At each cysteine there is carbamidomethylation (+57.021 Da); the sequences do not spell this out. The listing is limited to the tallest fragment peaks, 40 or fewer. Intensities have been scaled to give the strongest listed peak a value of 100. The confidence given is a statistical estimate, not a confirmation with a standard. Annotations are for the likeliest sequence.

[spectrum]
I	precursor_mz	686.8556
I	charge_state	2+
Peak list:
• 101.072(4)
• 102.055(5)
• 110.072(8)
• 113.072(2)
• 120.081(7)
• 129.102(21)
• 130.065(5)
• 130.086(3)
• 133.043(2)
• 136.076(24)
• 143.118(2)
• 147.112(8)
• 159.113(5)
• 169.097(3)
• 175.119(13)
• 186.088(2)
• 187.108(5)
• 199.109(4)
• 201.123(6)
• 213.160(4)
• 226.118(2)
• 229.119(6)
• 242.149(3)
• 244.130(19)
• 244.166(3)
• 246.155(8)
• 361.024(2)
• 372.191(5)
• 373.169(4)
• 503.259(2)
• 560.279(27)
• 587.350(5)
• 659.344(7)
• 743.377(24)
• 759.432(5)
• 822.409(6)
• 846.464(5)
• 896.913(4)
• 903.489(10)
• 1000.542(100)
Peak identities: 175.119 = y1; 246.155 = y2; 587.350 = y5; 759.432 = y7; 846.464 = y8; 903.489 = y9; 1000.542 = y10; 244.130 = b3; 373.169 = b4; 226.118 = b3-H2O; 201.123 = internal TV; 229.119 = internal VE; 102.055 = E immonium
Candidate: SGVEPGSATVELAR 99%
Mods: none
Calculated mass: 1371.6994 Da
Intensity explained: 50%
Bonds covered: 8 of 13
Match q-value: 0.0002
Protein match: Pyridoxal phosphate homeostasis protein (Tb05.30H13.280, Q57VD5)
Residues the ladder does not order: S1-V3, A8-T9, V10-L12

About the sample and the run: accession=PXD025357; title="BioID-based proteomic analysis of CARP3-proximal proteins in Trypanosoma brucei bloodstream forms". The sample was prepared from Trypanosoma brucei. Sample conditions: material: cells; time: bloodstream form. Cleavage enzyme: trypsin. Run on Q Exactive. Note that fragments of known charge are reported as if singly charged.